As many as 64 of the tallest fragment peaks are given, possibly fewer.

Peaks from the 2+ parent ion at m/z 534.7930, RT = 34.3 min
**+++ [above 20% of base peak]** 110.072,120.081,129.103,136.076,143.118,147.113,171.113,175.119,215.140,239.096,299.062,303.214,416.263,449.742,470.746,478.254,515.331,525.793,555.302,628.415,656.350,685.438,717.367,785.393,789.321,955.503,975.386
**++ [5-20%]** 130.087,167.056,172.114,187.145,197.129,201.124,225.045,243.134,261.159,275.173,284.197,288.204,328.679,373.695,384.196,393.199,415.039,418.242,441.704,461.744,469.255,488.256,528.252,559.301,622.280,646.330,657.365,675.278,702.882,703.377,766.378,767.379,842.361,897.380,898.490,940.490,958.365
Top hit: LGLETHDRK
ID confidence: 99%
Competing matches: -
Formula: C45H77N15O15; Theoretical neutral mass: 1067.5724 Da; Share of listed intensity explained: 46%; Bond coverage: 8 of 8; Protein: COP9 signalosome complex subunit 5 (COPS5, Q92905); Residues: 287-295
Labelled peaks:
immonium H 110.072
y1-H2O 129.103
y1-NH3 130.087
a2 143.118
y1 147.113
b2 171.113
int. LE-CO 215.140
int. LE 243.134
b3 284.197
y2 303.214
y5(2+) 328.679
y6-H2O(2+) 384.196
y6(2+) 393.199
y3 418.242
y7(2+) 449.742
b8(2+) 461.744
y8(2+) 478.254
precursor-H2O(2+) 525.793
y4 555.302
y5 656.350
b7 766.378
y6-H2O 767.379
y6 785.393
y8 955.503

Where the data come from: The analysed material came from Homo sapiens. The spectra were recorded with HCD fragmentation.